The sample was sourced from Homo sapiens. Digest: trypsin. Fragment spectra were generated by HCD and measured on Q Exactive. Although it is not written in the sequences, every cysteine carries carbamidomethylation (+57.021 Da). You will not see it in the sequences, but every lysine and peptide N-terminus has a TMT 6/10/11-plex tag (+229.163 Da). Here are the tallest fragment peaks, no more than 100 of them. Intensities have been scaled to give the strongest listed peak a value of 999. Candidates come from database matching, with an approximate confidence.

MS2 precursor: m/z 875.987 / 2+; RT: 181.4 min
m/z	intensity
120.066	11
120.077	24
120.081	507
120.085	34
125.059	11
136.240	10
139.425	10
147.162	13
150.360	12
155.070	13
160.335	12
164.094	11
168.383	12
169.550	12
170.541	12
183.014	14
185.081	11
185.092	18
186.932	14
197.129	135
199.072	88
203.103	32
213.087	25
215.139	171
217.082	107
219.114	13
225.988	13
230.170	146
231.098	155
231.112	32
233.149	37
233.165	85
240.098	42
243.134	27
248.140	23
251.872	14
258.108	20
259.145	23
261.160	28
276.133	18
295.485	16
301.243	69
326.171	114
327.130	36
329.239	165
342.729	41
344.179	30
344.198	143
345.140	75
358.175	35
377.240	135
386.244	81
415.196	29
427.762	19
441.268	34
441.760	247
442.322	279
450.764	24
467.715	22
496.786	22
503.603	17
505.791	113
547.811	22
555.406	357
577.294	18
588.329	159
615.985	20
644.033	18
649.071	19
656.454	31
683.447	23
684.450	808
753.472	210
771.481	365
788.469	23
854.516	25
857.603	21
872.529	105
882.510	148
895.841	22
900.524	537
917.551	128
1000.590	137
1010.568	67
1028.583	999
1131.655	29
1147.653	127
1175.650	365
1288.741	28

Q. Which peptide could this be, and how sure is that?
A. VLLESEQFLTELT
Certainty: firm

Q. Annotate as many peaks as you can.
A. 1028.58 (b7+); 684.45 (b4+); 900.52 (b6+); 120.08 (imm(F)); 771.48 (b5+); 1175.65 (b8+); 555.41 (b3+); 442.32 (b2+); 753.47 (b5-H2O+); 215.14 (y2-H2O+); 329.24 (b1+); 231.10 (internal TE); 882.51 (b6-H2O+); 230.17 (whole tag); 1000.59 (a7+); 1147.65 (a8+); 217.08 (internal ES); 872.53 (a6+); 199.07 (internal ES-H2O); 233.17 (internal FL-CO); 345.14 (internal SEQ); 301.24 (a1+); 1010.57 (b7-H2O+); 240.10 (internal EQ-H2O); 233.15 (y2+); 327.13 (internal SEQ-H2O); 203.10 (internal TE-CO); 656.45 (a4+); 344.18 (y3-H2O+); 1288.74 (b9+); 261.16 (internal FL); 243.13 (internal LE); 213.09 (internal TE-H2O); 248.14 (internal QF-CO); 258.11 (internal EQ); 276.13 (internal QF); 120.07 (y1+)

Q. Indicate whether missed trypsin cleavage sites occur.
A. No missed cleavages.

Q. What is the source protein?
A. Signal recognition particle 14 kDa protein (SRP14, P37108), residues 2 to 14.